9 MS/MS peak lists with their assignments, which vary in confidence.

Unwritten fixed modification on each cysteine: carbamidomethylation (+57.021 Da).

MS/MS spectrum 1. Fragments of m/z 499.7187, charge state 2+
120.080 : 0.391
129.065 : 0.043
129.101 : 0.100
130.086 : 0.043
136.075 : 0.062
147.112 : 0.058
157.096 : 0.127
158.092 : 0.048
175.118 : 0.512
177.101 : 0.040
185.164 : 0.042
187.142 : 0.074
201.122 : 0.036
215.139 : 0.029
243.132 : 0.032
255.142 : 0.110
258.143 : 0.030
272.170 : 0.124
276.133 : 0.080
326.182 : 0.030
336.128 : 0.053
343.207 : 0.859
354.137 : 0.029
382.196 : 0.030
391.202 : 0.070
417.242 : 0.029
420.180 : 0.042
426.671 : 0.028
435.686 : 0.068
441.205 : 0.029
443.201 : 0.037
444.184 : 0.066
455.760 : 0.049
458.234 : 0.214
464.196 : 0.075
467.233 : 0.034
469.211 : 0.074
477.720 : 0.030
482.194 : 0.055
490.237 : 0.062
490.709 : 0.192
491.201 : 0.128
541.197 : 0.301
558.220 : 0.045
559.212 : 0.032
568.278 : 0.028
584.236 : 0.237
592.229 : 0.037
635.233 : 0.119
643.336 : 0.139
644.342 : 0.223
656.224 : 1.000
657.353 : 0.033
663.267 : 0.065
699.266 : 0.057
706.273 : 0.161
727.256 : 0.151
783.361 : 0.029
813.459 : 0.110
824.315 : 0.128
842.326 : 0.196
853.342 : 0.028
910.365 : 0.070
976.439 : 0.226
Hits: not identified

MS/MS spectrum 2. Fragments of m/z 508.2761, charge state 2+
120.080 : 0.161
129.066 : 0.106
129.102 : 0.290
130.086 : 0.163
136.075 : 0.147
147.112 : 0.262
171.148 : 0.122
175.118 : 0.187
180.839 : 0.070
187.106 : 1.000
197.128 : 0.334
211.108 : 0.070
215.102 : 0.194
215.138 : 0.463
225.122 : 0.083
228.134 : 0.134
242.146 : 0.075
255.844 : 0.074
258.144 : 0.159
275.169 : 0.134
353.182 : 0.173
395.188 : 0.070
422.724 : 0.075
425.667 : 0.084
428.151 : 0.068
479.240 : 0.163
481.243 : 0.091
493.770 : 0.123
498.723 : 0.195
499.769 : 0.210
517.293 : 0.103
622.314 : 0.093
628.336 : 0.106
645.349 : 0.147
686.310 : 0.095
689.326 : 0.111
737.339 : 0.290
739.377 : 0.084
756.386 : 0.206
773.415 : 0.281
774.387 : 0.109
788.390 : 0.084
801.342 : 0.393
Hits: no peptide assigned

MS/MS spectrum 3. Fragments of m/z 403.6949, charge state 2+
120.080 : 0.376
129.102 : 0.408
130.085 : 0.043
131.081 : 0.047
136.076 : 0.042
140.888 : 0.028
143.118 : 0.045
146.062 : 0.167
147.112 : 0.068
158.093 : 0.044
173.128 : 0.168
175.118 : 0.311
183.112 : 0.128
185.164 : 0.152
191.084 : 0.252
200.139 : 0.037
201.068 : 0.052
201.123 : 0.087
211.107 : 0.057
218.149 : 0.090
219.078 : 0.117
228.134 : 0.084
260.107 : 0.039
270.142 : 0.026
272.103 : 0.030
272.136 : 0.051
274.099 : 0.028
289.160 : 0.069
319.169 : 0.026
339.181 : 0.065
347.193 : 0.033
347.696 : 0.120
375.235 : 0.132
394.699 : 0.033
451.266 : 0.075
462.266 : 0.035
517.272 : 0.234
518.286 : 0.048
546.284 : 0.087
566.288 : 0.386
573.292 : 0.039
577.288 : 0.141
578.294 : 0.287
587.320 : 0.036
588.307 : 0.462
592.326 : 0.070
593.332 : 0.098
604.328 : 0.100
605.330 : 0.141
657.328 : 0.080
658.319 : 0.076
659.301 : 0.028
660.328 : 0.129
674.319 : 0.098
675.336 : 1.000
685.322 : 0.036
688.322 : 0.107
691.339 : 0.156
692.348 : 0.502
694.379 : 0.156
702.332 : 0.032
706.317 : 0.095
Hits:
1) MSADLNR, probability 80%
Ions assigned:
mz,ion
158.09,y1-NH3
175.12,y1
191.08,a2
201.07,b2-H2O
219.08,b2
272.10,b3-H2O
272.14,y2-NH3
289.16,y2
517.27,y4
588.31,y5
657.33,y6-H2O
675.34,y6

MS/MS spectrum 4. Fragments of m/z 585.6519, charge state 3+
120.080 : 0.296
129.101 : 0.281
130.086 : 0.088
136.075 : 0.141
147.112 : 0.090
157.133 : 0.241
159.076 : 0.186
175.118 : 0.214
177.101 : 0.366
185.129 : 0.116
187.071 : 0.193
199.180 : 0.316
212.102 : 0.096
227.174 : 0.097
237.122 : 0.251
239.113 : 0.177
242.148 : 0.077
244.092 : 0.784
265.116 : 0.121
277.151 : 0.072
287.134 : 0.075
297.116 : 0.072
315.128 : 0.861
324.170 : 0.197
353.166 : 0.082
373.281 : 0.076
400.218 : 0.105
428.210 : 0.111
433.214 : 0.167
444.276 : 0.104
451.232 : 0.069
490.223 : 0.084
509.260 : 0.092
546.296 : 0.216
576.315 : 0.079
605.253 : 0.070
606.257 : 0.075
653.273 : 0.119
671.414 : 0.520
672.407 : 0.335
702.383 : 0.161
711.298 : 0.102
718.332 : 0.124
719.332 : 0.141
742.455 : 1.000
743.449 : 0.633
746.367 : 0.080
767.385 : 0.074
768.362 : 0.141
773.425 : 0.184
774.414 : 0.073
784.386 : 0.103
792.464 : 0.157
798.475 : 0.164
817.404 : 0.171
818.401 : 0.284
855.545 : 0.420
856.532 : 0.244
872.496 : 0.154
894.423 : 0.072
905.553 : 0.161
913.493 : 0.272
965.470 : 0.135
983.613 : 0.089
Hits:
1) AIEENNLVVAGVLSGNR, probability 90%
Ions assigned:
mz,ion
157.13,a2
175.12,y1
185.13,b2
433.21,y4
546.30,y5
702.38,y7
773.43,y8
784.39,b7
872.50,y9

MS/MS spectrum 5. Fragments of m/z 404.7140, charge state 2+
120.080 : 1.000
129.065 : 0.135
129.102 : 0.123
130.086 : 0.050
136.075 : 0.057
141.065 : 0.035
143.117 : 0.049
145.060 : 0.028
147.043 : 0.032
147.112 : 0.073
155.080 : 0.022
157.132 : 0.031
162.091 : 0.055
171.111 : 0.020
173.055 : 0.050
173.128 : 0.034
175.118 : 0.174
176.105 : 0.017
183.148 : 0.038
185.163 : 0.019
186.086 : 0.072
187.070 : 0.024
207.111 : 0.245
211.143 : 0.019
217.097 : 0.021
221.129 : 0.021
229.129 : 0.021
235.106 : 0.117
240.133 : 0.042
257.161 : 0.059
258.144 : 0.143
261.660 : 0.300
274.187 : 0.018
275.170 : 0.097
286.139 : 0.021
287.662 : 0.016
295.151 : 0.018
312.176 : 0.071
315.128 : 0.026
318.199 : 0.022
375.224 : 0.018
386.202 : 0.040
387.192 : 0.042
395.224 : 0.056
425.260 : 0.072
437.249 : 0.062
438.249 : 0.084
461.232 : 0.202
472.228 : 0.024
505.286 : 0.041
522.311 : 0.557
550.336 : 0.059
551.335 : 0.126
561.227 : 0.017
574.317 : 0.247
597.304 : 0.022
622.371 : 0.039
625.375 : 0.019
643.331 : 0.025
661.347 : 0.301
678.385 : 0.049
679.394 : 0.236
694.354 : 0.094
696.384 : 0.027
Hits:
1) FSIGEQK, probability 85%
Ions assigned:
mz,ion
120.08,Imm-F
129.10,y1-H2O
130.09,y1-NH3
143.12,int IG-CO
147.11,y1
171.11,int IG
187.07,int GE
207.11,a2
217.10,b2-H2O
235.11,b2
257.16,y2-H2O
258.14,y2-NH3
275.17,y2
287.66,y5^2
315.13,int GEQ
386.20,y3-H2O
461.23,y4
574.32,y5
643.33,y6-H2O
661.35,y6

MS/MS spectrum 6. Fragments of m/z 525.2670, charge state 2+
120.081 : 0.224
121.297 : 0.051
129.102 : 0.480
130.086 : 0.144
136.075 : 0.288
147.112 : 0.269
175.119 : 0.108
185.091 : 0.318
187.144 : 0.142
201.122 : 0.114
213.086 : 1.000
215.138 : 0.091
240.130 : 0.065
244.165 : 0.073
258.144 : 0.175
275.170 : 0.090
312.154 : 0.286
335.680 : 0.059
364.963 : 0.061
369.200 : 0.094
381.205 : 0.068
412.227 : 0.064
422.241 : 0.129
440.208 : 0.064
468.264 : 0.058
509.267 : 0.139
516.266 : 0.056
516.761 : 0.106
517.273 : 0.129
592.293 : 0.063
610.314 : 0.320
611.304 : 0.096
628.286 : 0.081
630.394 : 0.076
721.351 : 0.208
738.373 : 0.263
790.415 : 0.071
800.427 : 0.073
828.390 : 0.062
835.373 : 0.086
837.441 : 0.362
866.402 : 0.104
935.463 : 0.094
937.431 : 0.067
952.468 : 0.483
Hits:
1) DPVEIAYSR, probability 20%
2) KFEEPGSQK, probability 15%
Ions assigned (first sequence):
mz,ion
136.08,Imm-Y
175.12,y1
185.09,a2
213.09,b2
312.15,b3
721.35,y6-NH3
738.37,y6
837.44,y7

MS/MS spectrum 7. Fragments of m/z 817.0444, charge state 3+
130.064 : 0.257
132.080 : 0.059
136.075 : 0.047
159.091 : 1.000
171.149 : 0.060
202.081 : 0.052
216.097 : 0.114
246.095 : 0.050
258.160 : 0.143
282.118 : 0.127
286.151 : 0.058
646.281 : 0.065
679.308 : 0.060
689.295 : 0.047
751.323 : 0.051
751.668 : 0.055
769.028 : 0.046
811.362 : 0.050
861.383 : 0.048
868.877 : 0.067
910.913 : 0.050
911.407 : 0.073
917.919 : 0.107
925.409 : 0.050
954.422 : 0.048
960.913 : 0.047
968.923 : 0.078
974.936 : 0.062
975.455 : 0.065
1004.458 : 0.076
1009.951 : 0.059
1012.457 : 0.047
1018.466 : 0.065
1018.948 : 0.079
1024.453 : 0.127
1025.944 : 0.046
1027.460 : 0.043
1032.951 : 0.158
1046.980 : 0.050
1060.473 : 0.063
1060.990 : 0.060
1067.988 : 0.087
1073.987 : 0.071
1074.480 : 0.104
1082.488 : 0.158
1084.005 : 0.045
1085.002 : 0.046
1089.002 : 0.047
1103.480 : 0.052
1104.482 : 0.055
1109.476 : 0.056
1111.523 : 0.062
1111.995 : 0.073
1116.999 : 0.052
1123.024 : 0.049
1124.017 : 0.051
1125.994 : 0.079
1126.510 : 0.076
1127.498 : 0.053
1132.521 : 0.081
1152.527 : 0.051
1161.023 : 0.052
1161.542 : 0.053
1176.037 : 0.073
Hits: not identified

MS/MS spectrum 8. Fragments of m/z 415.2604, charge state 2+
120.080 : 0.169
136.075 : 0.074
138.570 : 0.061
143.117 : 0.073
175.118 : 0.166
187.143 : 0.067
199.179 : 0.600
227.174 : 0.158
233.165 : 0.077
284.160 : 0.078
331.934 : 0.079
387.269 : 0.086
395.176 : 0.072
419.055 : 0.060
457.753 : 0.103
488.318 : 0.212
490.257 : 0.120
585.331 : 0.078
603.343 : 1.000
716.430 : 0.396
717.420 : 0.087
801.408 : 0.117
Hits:
1) LLDTIVR, probability 90%
Ions assigned:
mz,ion
175.12,y1
199.18,a2
227.17,b2
387.27,y3
488.32,y4
585.33,y5-H2O
603.34,y5
716.43,y6

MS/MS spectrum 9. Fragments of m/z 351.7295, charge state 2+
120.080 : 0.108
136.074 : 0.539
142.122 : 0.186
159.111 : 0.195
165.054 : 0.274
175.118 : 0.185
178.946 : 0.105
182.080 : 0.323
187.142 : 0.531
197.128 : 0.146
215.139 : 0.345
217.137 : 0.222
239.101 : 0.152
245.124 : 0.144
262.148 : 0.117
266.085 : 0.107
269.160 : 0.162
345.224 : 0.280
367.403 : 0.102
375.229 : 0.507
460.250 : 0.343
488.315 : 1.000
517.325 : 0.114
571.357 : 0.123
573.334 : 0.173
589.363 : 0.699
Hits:
1) LTGKGVK, probability 25%
Ions assigned:
mz,ion
187.14,a2
197.13,b2-H2O
215.14,b2
488.32,y5
571.36,y6-H2O
589.36,y6

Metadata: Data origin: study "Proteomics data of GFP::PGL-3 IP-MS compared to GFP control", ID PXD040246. The sample originates from Caenorhabditis elegans. Conditions of this sample: material: embryos; treatment: heat stress (26 °C); extract: GFP-Trap immunoprecipitation. The digest was prepared with trypsin. The instrument was Orbitrap Exploris 480, and the fragmentation method was HCD.